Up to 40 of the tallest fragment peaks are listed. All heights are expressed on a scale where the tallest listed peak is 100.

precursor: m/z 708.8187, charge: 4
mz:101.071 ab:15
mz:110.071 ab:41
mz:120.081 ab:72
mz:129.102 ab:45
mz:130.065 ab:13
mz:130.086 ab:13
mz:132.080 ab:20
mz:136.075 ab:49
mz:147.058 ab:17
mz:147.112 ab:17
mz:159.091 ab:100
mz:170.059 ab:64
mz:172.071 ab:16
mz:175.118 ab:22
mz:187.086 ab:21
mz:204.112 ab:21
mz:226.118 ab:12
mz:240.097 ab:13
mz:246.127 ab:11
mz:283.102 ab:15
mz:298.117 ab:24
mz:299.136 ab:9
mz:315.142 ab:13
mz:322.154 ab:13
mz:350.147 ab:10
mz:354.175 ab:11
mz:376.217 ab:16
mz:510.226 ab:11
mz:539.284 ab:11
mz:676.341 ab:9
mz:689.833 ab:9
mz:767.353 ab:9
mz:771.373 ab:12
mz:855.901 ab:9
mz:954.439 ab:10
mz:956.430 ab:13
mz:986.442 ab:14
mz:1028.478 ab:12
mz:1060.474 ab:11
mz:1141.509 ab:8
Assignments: 147.11: y1 +K, 376.22: y3 +TQ, 539.28: y4 +Y, 676.34: y5 +H, 226.12: y5(3+), 855.90: y14(2+), 986.44: y16(2+) +SC[Propionamide], 315.14: b2 +WQ, 129.10: y1-18, 130.09: y1-17, 954.44: y16-64(2+), 298.12: b2-17, 172.07: GN internal, 101.07: imm Q, 110.07: imm H, 120.08: imm F, 136.08: imm Y, 159.09: imm W
Peptide matches: {"WQEGNVFSC[Propionamide]SVM[Oxidation]HEALHNHYTQK": "outside chance"}
Neutral mass: 2831.246 Da

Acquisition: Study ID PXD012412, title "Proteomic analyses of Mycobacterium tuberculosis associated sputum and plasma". The study covers Mycobacterium tuberculosis and Homo sapiens. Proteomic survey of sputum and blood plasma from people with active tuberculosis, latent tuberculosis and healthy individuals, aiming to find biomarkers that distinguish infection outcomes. Digested with trypsin. Spectra from Q Exactive, fragmentation method HCD.